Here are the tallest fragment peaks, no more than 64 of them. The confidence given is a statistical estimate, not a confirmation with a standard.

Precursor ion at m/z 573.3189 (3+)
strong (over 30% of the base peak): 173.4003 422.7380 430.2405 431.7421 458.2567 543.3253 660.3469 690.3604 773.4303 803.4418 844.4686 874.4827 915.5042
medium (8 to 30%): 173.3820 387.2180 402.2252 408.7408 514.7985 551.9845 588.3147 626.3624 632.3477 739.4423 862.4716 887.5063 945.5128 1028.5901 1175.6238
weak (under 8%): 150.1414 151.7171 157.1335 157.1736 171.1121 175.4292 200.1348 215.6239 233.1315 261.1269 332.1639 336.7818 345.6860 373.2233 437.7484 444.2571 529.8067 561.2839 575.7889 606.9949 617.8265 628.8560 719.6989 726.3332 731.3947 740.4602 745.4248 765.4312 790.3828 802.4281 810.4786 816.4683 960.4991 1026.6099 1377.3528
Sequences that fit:
1) YRPSGVLAAIM(+15.99)LPSAR (prob. 0.99)
PTMs: oxidation on M11; Error: +0.2 ppm; Bond coverage: 8 of 15; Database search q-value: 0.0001; Protein: Uncharacterized protein (FEAC_15850, A0A0D8FU46); Protein's organism: Ferrimicrobium acidiphilum; Neutral mass: 1716.935 Da; Order not fixed by the main ion series: Y1-G5, P13-R16
Identified fragments: y4²⁺ 215.6239 | int. IM(+15.99)-CO 233.1315 | int. IM(+15.99) 261.1269 | int. AIM(+15.99) 332.1639 | y6²⁺ 345.6860 | b7²⁺ 387.2180 | y7²⁺ 402.2252 | b8²⁺ 422.7380 | y4 430.2405 | y8²⁺ 437.7484 | b9²⁺ 458.2567 | b10²⁺ 514.7985 | y10²⁺ 529.8067 | y5 543.3253 | precursor-CH4SO³⁺ 551.9845 | b5 561.2839 | b11²⁺ 588.3147 | y6-CH4SO 626.3624 | a6 632.3477 | b6 660.3469 | y6 690.3604 | y7-CH4SO 739.4423 | b7 773.4303 | y7 803.4418 | y8-CH4SO 810.4786 | a8 816.4683 | b8 844.4686 | y8 874.4827 | a9 887.5063 | b9 915.5042 | y9 945.5128 | b10 1028.5901 | b11 1175.6238

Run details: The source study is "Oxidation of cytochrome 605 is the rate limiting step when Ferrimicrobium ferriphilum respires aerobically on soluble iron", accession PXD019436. Organism of origin: Ferrimicrobium acidiphilum DSM 19497. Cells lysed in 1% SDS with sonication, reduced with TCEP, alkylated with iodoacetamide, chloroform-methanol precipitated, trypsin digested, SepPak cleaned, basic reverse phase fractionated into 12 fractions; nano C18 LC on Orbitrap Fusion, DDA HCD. Recorded for this sample: run type: fraction series; strain: DSM 19497; material: cells; fraction: basic reverse phase fraction 09. The protease here was trypsin. Acquired on Orbitrap Fusion with HCD.